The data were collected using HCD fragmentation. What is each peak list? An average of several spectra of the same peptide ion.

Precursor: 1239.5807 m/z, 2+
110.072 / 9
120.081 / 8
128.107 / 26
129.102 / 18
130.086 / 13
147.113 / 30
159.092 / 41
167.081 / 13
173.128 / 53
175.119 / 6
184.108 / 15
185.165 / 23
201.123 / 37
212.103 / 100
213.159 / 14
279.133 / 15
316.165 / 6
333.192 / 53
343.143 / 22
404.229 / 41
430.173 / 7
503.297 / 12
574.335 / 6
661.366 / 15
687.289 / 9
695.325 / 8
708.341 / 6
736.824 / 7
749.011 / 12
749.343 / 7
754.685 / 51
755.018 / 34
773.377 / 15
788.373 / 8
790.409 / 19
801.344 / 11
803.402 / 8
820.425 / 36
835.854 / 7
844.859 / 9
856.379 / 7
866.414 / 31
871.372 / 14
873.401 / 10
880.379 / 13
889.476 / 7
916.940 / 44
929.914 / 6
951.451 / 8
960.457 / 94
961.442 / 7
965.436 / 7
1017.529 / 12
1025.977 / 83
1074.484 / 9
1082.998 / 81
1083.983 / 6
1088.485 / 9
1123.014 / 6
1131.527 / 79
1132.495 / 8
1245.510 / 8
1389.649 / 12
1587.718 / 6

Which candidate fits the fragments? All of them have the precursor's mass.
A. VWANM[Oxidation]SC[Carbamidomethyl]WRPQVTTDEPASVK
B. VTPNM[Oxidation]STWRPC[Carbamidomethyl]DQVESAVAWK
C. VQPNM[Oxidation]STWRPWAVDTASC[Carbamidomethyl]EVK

VTPNM[Oxidation]STWRPC[Carbamidomethyl]DQVESAVAWK, labeled B. b and y ions matched: 1 for A, 16 for B and 2 for C.

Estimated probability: 95%
Annotated peaks:
int PN: 212.10
y16++: 960.46
a2: 173.13
y2: 333.19
y15++: 916.94
y3: 404.23
imm W: 159.09
b2: 201.12
y14++: 866.41
y1: 147.11
y7: 790.41
y1-H2O: 129.10
y6: 661.37
int PN-CO: 184.11
y13++: 773.38
y1-NH3: 130.09
y4: 503.30
y9: 1017.53
y12: 1389.65
y12++: 695.33
y16-H2O++: 951.45
y8: 889.48
y2-NH3: 316.17
y5: 574.34